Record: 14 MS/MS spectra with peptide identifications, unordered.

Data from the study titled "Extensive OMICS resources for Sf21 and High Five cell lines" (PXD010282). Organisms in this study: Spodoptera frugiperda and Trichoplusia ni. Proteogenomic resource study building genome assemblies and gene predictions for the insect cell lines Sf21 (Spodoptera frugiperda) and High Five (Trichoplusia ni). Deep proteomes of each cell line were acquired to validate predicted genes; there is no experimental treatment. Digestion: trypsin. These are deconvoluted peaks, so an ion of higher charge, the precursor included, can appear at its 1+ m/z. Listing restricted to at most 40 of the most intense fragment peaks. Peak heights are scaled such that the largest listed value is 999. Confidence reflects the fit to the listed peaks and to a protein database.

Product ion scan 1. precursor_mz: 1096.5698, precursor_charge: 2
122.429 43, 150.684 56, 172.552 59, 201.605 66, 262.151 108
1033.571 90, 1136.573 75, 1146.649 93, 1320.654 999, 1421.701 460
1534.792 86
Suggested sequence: TNSLELLTPSPLGFTPFDSR
How sure: probable
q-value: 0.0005
Peaks accounted for:
1320.654 → y12
1421.701 → y13
262.151 → y2
1534.792 → y14
1136.573 → y10

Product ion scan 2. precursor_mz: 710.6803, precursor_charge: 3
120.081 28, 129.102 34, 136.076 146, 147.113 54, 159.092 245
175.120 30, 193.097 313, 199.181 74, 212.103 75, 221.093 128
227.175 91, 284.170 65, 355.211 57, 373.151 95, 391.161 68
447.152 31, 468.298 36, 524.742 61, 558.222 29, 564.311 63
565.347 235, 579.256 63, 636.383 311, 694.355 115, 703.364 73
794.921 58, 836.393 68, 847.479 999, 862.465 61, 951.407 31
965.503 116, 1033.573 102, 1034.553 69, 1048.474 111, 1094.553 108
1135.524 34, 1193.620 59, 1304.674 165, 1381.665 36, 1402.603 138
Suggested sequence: GYTSIGSTDNTWPNPALAHK
How sure: probable
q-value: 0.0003
Peaks accounted for:
847.479 → y8
193.097 → a2
636.383 → y6
159.092 → imm. W
136.076 → imm. Y
221.093 → b2
1033.573 → y9
212.103 → PN internal
391.161 → b4-18
284.170 → y2
564.311 → PNPALA internal
355.211 → y3
147.113 → y1
468.298 → y4
129.102 → y1-18

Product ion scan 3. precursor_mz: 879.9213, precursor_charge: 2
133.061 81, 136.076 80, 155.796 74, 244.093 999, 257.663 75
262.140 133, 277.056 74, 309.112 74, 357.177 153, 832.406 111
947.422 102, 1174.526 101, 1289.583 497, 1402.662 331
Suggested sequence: DQIIDNLDDNLDIDK
How sure: probable
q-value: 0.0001
Peaks accounted for:
244.093 → b2
1289.583 → y11
1402.662 → y12
357.177 → b3
262.140 → y2
832.406 → y7
947.422 → y8

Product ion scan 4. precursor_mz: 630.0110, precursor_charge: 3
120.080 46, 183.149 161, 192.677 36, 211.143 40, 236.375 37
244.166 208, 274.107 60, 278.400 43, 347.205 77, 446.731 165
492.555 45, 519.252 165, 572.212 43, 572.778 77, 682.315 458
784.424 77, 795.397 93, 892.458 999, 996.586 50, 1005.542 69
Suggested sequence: LQQLETAVLPLYGDTAR
How sure: probable
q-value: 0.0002
Peaks accounted for:
892.458 → y8
682.315 → y6
446.731 → y8^2
519.252 → y5
795.397 → y7
347.205 → y3
784.424 → b7
1005.542 → y9
996.586 → b9

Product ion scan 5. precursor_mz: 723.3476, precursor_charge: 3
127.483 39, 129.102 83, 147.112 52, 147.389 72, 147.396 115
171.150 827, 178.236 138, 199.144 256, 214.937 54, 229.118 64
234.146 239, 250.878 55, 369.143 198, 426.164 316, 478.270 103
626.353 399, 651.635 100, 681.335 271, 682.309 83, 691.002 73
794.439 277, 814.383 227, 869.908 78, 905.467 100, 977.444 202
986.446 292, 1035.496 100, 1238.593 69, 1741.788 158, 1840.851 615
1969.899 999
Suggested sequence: VVEVDEHPRPDTNSDMLSK
How sure: probable
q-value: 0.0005
Peaks accounted for:
1969.899 → y17
171.150 → a2
1840.851 → y16
681.335 → PRPDTN internal
199.144 → b2
234.146 → y2
1741.788 → y15
478.270 → y4
129.102 → y1-18
229.118 → VE internal
147.112 → y1

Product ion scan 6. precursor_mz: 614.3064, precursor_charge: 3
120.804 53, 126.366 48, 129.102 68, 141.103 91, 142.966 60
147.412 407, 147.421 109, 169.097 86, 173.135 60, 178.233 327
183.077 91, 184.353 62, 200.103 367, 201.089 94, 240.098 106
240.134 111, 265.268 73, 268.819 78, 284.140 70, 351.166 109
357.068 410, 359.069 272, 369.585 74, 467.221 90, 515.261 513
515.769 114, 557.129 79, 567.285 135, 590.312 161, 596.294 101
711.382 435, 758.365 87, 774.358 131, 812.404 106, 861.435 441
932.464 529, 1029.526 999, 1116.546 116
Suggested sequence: AQQPAAASSPAGDVNSLEK
How sure: probable
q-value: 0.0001
Peaks accounted for:
1029.526 → y10
932.464 → y9
515.261 → y10^2
861.435 → y8
200.103 → b2
590.312 → y5
567.285 → b6
1116.546 → y11
240.134 → PAA internal
141.103 → PA-28 internal
183.077 → b2-17
169.097 → PA internal
129.102 → y1-18

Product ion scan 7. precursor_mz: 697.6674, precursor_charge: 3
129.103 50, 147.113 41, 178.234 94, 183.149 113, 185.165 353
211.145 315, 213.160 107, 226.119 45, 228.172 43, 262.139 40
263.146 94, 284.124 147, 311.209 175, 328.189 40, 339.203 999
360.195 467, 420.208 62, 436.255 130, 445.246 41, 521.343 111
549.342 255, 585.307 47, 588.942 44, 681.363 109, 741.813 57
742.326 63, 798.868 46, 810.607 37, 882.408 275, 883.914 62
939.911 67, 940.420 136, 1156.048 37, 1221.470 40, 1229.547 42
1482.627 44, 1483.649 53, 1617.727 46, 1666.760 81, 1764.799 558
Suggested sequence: VIDPALYVSRPDDDDSADK
How sure: probable
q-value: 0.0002
Peaks accounted for:
185.165 → a2
882.408 → y16^2
284.124 → DPA internal
940.420 → y17^2 iso1
213.160 → b2
1666.760 → y15
939.911 → y17^2
420.208 → y4
741.813 → y13^2
129.103 → y1-18
1482.627 → y13
445.246 → PALY internal
147.113 → y1
262.139 → y2
328.189 → b3

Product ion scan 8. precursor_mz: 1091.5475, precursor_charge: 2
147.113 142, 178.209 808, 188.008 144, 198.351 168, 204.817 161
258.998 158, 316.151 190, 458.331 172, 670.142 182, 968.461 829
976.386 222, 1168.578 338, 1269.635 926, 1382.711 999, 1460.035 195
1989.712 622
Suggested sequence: VDTLDQQLTSITNENSYLK
How sure: probable
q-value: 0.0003
Peaks accounted for:
1382.711 → y12
1269.635 → y11
968.461 → y8
1168.578 → y10
316.151 → b3
147.113 → y1

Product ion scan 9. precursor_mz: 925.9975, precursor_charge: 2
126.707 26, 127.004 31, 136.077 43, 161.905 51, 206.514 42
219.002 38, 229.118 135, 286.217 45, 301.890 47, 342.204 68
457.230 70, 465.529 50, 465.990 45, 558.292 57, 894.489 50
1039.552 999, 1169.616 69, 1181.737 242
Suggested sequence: DLLDLLEPGLTPDVANR
How sure: probable
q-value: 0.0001
Peaks accounted for:
1039.552 → y10
229.118 → b2
457.230 → b4
342.204 → b3

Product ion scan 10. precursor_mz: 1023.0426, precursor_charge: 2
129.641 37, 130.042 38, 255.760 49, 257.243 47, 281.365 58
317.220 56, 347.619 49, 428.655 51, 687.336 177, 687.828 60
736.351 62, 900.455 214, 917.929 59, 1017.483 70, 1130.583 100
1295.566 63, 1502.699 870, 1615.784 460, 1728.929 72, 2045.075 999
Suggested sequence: [Gln->pyro-Glu]-QRVDNNVAHLQDELIAVK
How sure: probable
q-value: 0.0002
Peaks accounted for:
2045.075 → parent
1502.699 → b13
1615.784 → b14
900.455 → b16^2
687.336 → b12^2
1130.583 → b10
1017.483 → b9
317.220 → y3

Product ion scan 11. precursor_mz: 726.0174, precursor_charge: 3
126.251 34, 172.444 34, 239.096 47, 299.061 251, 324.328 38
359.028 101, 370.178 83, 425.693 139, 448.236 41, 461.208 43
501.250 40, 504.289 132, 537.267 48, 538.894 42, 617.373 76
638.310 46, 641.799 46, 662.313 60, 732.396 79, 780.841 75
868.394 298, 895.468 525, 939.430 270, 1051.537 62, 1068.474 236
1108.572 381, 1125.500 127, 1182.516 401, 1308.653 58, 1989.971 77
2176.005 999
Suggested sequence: GTRGEHTEAEGGVYDISNKR
How sure: confident
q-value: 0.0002
Peaks accounted for:
895.468 → y7
1182.516 → b12
1108.572 → y10
868.394 → b8
939.430 → b9
1068.474 → b10
425.693 → b8-18^2
504.289 → y4
1125.500 → b11
370.178 → b7^2
732.396 → y6
617.373 → y5
1051.537 → y9
1308.653 → y12
638.310 → b6
461.208 → b9-18^2
448.236 → y7^2
501.250 → b5

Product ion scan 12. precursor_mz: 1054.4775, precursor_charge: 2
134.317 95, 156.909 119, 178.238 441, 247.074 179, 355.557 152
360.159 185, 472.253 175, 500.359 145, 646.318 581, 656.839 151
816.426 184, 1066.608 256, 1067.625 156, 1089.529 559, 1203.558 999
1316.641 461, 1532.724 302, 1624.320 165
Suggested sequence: MDISESEINGSEAVSSPEAR
How sure: probable
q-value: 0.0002
Peaks accounted for:
1203.558 → y12
646.318 → y6
1089.529 → y11
1316.641 → y13
1532.724 → y15
360.159 → b3
816.426 → y8
247.074 → b2
472.253 → y4

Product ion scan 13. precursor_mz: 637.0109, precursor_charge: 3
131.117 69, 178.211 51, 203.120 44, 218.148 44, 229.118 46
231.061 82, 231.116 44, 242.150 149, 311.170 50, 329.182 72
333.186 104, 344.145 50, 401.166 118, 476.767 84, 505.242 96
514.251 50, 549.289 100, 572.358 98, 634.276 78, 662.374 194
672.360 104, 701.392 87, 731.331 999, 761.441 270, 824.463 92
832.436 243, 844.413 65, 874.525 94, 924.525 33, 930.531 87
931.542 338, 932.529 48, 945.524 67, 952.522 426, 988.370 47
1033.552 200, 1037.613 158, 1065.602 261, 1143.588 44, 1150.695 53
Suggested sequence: ATGLRPDLQLLPEGDGTR
How sure: probable
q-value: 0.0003
Peaks accounted for:
731.331 → y7
952.522 → b9
1065.602 → b10
1037.613 → a10
242.150 → LQ internal
333.186 → y3
505.242 → y5
824.463 → b8
476.767 → b9^2
634.276 → y6
844.413 → y8
229.118 → DL internal
924.525 → a9

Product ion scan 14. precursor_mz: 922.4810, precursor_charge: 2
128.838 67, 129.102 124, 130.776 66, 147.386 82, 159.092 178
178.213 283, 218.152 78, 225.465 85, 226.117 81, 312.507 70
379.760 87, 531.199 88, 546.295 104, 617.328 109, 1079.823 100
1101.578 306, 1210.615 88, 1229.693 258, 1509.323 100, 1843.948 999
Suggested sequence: GEWNKKEELLAEQAAK
How sure: probable
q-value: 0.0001
Peaks accounted for:
1101.578 → y10
1229.693 → y11
159.092 → imm. W
129.102 → y1-18
617.328 → y6
546.295 → y5
1210.615 → b10-17
218.152 → y2